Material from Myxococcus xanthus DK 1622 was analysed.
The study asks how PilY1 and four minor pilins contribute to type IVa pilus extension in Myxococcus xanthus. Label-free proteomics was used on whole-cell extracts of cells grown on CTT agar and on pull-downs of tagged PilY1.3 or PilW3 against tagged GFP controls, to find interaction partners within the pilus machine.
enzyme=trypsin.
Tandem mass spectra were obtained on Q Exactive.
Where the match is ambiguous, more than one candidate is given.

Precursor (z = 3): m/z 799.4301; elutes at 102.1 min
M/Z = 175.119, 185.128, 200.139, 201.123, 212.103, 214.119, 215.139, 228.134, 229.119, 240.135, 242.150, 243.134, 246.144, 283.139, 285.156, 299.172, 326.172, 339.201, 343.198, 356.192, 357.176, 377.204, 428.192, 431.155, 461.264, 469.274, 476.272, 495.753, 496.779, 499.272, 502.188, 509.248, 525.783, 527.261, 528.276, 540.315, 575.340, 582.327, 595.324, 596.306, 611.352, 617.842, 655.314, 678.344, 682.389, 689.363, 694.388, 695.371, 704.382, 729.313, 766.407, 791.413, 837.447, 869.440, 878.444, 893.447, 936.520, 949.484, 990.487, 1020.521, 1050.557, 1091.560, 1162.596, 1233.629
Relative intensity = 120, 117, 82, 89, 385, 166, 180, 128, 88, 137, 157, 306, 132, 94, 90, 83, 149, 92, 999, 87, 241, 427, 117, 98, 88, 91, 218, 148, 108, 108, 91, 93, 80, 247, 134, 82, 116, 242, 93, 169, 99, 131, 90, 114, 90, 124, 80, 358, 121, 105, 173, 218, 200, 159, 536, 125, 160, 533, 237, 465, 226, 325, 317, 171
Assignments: 377.204 = y3; 476.272 = y4; 575.340 = y5; 704.382 = y6; 791.413 = y7; 878.444 = y8; 949.484 = y9; 1020.521 = y10; 1091.560 = y11; 1162.596 = y12; 1233.629 = y13; 243.134 = b2; 357.176 = b3; 596.306 = b6; 695.371 = b7; 766.407 = b8; 837.447 = b9; 936.520 = b10; 1050.557 = b11; 678.344 = b7-17; 215.139 = a2; 185.128 = internal LA; 200.139 = internal NL-28; 201.123 = internal VT; 212.103 = internal NP; 214.119 = internal VN; 228.134 = internal NL; 229.119 = internal EV; 240.135 = internal PAA; 242.150 = internal AAV; 283.139 = internal NPA; 285.156 = internal AVN; 299.172 = internal NLA; 339.201 = internal PAAV; 356.192 = internal AAVN
Call: LENPAAVAAVNLAAAAASSEVVTEK (0.99)
Error: +3.8 ppm; Intensity explained: 62%; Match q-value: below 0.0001; From protein: FHA domain/TonB domain protein (MXAN_4867, Q1D2U8); Protein's organism: Myxococcus xanthus; Precursor neutral mass: 2395.268 Da; Order not shown by the fragments: L1-E2, P4-A6, T23-K25